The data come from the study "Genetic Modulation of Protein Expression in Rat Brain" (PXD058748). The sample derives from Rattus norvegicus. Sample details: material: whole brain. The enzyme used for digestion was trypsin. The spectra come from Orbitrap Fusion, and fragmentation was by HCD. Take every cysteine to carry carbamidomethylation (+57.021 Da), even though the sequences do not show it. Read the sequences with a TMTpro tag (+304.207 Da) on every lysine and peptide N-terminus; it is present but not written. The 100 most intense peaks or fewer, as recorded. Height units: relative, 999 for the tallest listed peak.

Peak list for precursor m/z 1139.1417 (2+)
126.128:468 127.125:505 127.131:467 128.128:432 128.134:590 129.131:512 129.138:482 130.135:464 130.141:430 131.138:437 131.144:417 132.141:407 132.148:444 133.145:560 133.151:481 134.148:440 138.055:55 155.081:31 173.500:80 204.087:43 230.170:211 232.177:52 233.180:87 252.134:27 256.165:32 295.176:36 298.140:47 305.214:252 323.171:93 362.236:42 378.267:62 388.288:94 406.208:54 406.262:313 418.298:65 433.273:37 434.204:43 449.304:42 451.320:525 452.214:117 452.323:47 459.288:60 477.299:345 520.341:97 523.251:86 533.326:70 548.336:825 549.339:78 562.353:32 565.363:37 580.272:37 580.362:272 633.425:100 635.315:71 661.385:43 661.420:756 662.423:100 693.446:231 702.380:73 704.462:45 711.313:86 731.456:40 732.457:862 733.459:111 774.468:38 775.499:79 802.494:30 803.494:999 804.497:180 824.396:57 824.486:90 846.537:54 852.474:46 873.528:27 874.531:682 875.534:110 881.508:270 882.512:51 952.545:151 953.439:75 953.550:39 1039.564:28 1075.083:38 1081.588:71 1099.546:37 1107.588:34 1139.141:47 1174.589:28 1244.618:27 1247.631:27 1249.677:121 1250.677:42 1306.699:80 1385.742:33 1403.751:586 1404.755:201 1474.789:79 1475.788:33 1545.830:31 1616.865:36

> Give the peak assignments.
451.320: y1
580.362: y2
693.446: y3
824.486: y4
881.508: y5
952.545: y6
1081.588: y7
1249.677: y9
1306.699: y10
1403.751: y11
702.380: y11^2
1474.789: y12
1545.830: y13
1616.865: y14
406.262: b1
477.299: b2
548.336: b3
661.420: b4
732.457: b5
803.494: b6
874.531: b7
562.353: y2-H2O
1385.742: y11-H2O
459.288: b2-H2O
378.267: a1
449.304: a2
520.341: a3
633.425: a4
704.462: a5
775.499: a6
846.537: a7
1139.141: precursor^2
155.081: internal-PG
252.134: internal-PGP
256.165: internal-AAL
298.140: internal-PAE
323.171: internal-APGP
452.214: internal-PGPAE
523.251: internal-PGPAEA
305.214: tag ion
126.128: tag reporter
127.125: tag reporter
127.131: tag reporter
128.128: tag reporter
128.134: tag reporter
129.131: tag reporter
129.138: tag reporter
130.135: tag reporter
130.141: tag reporter
131.138: tag reporter
131.144: tag reporter
132.141: tag reporter
132.148: tag reporter
133.145: tag reporter
133.151: tag reporter
134.148: tag reporter
452.323: y1 13C
549.339: b3 13C
662.423: b4 13C
733.459: b5 13C
804.497: b6 13C
875.534: b7 13C
882.512: y5 13C
953.550: y6 13C
1250.677: y9 13C
1404.755: y11 13C
1475.788: y12 13C

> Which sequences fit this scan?
TAALAAAPGPAEAGMLEK (confidence 99%)

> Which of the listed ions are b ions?
b1, b2, b3, b4, b5, b6 and b7.

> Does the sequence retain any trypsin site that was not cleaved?
Zero missed sites.

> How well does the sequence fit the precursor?
The calculated m/z is 1139.1421, so the error is -0.3 ppm.

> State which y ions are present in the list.
y1, y2, y3, y4, y5, y6, y7, y9, y10, y11, y12, y13 and y14.